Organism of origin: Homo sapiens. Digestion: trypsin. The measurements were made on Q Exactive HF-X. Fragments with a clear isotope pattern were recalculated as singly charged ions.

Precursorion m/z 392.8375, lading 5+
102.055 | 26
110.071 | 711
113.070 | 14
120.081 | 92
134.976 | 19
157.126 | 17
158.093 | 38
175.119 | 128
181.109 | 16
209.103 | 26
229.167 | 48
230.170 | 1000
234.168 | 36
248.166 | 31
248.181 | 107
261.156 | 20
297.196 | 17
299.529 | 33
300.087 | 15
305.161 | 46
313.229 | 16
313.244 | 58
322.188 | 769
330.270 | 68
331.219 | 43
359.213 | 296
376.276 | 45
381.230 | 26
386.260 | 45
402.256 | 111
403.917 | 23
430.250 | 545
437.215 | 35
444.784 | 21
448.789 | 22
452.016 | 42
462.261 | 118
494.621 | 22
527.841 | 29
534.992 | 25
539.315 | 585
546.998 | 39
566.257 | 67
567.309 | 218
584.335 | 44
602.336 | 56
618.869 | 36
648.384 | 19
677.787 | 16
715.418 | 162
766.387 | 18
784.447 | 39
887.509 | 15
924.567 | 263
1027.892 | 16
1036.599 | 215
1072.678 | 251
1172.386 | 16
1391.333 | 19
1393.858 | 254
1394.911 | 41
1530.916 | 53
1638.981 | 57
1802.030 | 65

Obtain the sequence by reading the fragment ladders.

A neutral mass of 1959.151 Da follows from the precursor at m/z 392.8375 with charge 5+.

The y series is read from the C-terminus and starts from water plus a proton (19.018):
y1 175.119: +156.101 = R
y2 322.188: +147.069 = F
y3 437.215: +115.027 = D
y4 566.257: +129.042 = E
y6 1036.599: +470.342 = tentatively K(+229.16) + L/I, order unknown
y7 1393.858: +357.259 = K(+229.16)
y8 1530.916: +137.058 = H
Spacing between the final y ion and MH+: 429.24 = tentatively A + E, after taking off the terminal +229.16, order unknown

The b ladder begins at 1.007 (a proton) and is read from the N-terminus:
b1 359.213: +358.206 = E with the terminal +229.16
b2 430.250: +71.037 = A
b3 567.309: +137.059 = H
b4 924.567: +357.258 = K(+229.16)
b6 1394.911: +470.344 = tentatively K(+229.16) + L/I, order unknown
b8 1638.981: +244.070 = tentatively D + E, or M(+15.99) + P, order unknown
Difference between MH+ less water and the last b ion: 303.17 = tentatively F + R, order unknown

That gives [+229.1629]-EAHK[+229.1629]<470.344>EDFR; these steps do not settle the rest.

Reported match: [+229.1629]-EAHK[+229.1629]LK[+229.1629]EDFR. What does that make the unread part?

- LK[+229.1629]: calculated 470.342, observed 470.344
Peptide mass: 1959.151 Da (calculated).

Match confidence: confident
Interpreted peaks:
ion	m/z
y1 +R	175.12
y2 +F	322.19
y3 +D	437.22
y4 +E	566.26
y5++ +K[+229.1629]	462.26
y6 +L	1036.60
y7 +K[+229.1629]	1393.86
y8 +H	1530.92
b1 +[+229.1629]-E	359.21
b2 +A	430.25
b3 +H	567.31
b4 +K[+229.1629]	924.57
b6 +LK[+229.1629]	1394.91
b8 +ED	1638.98
b8+++	547.00
y1-NH3	158.09
y2-NH3	305.16
a1	331.22
a2	402.26
a3	539.32
AH-CO internal	181.11
AH internal	209.10
K[+229.1629]ED internal	602.34
LK[+229.1629]ED internal	715.42
E immonium	102.06
H immonium	110.07
F immonium	120.08
intact tag	230.17